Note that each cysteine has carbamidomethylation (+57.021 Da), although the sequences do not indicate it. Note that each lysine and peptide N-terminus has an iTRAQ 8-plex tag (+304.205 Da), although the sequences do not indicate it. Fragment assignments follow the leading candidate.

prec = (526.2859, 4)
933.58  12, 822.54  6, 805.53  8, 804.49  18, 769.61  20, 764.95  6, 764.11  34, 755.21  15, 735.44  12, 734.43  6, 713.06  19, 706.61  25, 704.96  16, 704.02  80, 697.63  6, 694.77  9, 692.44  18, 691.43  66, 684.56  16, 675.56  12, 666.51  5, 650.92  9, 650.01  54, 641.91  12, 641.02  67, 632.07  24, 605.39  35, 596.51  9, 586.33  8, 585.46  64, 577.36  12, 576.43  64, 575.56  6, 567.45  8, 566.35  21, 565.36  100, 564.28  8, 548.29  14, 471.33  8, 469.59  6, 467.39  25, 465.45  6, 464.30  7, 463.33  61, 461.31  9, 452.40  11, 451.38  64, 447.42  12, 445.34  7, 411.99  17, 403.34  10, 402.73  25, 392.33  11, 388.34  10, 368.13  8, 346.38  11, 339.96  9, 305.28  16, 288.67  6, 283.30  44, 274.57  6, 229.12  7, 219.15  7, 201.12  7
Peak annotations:
451.38,y1 +K
565.36,y2 +N
283.30,y2^2
339.96,y3^2 +L
735.44,y4 +G
822.54,y5 +S
411.99,y5^2
447.42,y6^2 +A
585.46,y8^2 +EM[Oxidation]
650.01,y9^2 +E
706.61,y10^2 +L
764.11,y11^2 +D
392.33,b1 +S
463.33,b2 +A
576.43,b3 +I
691.43,b4 +D
804.49,b5 +L
933.58,b6 +E
605.39,b8^2 +EM[Oxidation]
641.02,b9^2 +A
684.56,b10^2 +S
713.06,b11^2 +G
769.61,b12^2 +L
445.34,b2-H2O
596.51,b8-H2O^2
632.07,b9-H2O^2
675.56,b10-H2O^2
704.02,b11-H2O^2
452.40,y1+i
464.30,b2+i
566.35,y2+i
577.36,b3+i
692.44,b4+i
Best candidate: SAIDLEEM[Oxidation]ASGLNK (confidence 0.99)
Theoretical neutral mass: 2101.1186 Da
Neutral mass: 2101.114 Da
Order not fixed by the main ion series: E7-M8

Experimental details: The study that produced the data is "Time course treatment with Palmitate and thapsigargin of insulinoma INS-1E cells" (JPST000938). Organism: Rattus rattus. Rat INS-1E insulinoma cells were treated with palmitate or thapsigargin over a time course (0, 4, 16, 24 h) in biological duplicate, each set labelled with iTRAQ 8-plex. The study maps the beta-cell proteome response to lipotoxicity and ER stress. Conditions of this sample: material: INS-1E insulinoma cells; strain: INS-1E. The peptides result from digestion with trypsin. Tandem mass spectra were obtained on LTQ Orbitrap Velos by means of CID fragmentation. Expect fragment mass errors of up to 0.5 m/z.